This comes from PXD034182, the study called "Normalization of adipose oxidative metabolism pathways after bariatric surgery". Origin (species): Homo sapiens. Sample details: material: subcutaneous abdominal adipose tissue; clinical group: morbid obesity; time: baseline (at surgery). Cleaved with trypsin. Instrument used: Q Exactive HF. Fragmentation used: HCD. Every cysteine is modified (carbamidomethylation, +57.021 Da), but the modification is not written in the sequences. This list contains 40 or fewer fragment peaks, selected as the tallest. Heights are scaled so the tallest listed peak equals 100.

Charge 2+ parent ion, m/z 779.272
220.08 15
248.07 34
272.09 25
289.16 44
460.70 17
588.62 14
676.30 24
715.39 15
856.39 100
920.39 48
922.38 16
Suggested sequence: SCDCDPM[+15.9949]GSQDGGR
P(correct): 0.90
Close rivals: -
Elemental formula: C55H88N20O27S3; Calculated monoisotopic mass: 1556.5290 Da; Bonds covered: 4 of 13; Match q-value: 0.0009; Organism: Homo sapiens; Stretches of unproven order: S1-C2, D3-D5, P6-M7, G8-D11, G12-R14
Peak identities: 220.08 [a2+], 248.07 [b2+], 289.16 [y3+], 460.70 [y9++], 676.30 [y7+], 856.39 [y9-CH4SO+], 920.39 [y9+]